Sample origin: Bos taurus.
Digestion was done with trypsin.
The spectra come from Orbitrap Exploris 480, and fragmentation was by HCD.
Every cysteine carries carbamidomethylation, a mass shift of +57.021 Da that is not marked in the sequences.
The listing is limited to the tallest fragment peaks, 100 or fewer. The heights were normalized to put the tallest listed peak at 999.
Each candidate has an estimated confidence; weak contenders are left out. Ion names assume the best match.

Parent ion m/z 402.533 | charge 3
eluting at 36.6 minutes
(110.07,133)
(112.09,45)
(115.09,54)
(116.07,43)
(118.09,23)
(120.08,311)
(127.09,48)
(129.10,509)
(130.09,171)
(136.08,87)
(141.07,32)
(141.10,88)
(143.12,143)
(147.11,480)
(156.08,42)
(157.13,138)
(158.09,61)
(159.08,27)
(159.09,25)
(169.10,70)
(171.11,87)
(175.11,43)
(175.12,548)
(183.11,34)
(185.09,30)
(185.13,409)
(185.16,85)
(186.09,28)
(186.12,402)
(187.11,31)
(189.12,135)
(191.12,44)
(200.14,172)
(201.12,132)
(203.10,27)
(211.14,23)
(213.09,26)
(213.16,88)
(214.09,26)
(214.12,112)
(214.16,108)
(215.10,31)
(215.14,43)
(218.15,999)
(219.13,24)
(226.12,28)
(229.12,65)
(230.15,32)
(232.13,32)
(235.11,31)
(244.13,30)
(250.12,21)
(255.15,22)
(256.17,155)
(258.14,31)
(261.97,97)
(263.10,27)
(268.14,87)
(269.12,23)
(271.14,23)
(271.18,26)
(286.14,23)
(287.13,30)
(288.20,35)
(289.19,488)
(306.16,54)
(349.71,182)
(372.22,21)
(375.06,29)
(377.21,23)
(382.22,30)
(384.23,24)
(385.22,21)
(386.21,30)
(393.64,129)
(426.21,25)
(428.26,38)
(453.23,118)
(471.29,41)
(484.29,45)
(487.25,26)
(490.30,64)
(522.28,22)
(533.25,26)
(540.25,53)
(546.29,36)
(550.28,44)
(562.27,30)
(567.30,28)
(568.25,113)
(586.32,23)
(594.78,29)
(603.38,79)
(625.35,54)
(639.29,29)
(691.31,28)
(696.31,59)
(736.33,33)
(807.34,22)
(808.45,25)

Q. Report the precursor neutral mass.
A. 1204.577 Da, calculated as (m/z − 1.00728) × 3.

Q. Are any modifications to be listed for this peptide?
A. No modification to report.

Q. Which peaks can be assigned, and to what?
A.
  175.12 y1 +R
  306.16 y2 +M
  453.23 y3 +F
  568.25 y4 +D
  639.29 y5 +A
  696.31 y6 +G
  382.22 b3 +QRP
  567.30 b5 +QG
  158.09 y1-NH3
  807.34 y7-NH3
  268.14 b2-NH3
  550.28 b5-NH3
  736.33 b7-NH3
  112.09 imm(R-NH3)
  120.08 imm(F)

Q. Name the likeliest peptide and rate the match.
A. QRPQGADFMR (99%)

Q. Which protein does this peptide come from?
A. NPC intracellular cholesterol transporter 1 (NPC1, A0A3Q1NDF8), residues 988 to 997.